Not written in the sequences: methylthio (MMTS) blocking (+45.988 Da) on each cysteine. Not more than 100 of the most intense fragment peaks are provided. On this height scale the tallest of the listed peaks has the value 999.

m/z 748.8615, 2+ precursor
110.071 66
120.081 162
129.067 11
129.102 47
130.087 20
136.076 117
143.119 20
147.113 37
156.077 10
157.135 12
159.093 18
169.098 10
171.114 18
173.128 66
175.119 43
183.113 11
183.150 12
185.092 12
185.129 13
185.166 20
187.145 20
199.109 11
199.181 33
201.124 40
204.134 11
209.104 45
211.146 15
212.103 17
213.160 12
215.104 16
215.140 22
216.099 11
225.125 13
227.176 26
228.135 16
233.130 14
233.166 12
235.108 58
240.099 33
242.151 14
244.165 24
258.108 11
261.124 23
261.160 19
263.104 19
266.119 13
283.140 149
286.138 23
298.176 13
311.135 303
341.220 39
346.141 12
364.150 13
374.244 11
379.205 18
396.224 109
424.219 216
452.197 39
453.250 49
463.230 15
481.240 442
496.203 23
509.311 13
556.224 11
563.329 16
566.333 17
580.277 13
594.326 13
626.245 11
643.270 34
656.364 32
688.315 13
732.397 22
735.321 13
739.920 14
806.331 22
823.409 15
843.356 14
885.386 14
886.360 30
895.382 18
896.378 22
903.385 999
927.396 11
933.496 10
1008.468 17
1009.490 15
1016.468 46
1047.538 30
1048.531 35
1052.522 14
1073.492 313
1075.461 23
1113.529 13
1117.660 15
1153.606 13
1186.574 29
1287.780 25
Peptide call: (-17.03)-QGAALGIPYFTACR (prob. 0.99)
Chemical formula: C67H101N17O18S2 | Theoretical neutral mass: 1495.6952 Da | Explained intensity: 71% | Bond coverage: 9 of 13 | Taxon: Rattus norvegicus | Measured neutral mass: 1495.708 Da
Explained peaks:
175.12: y1+
496.20: y4+
643.27: y5+
806.33: y6+
903.39: y7+
452.20: y7++
1016.47: y8+
1073.49: y9+
1186.57: y10+
240.10: b3+
311.14: b4+
424.22: b5+
481.24: b6+
594.33: b7+
626.25: y5-NH3+
886.36: y7-NH3+
463.23: b6-H2O+
212.10: a3+
283.14: a4+
396.22: a5+
566.33: a7+
129.07: int. GA
143.12: int. LG-CO
157.14: int. AL-CO
171.11: int. LG
183.15: int. IP-CO
185.13: int. AL
211.15: int. IP
233.13: int. PY-CO
242.15: int. ALG
261.12: int. PY
580.28: int. PYFTA
120.08: imm. F
136.08: imm. Y

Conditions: Organism of origin: Rattus norvegicus. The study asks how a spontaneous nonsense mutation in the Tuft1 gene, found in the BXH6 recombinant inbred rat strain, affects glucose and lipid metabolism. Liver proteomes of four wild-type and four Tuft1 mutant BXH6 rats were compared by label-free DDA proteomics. Recorded for this sample: strain: BXH6 recombinant inbred; material: liver; genotype: Tuft1 nonsense mutant. Peptides were produced with trypsin as the protease. The fragmentation method was HCD, and the measurements were made on Orbitrap Exploris 480.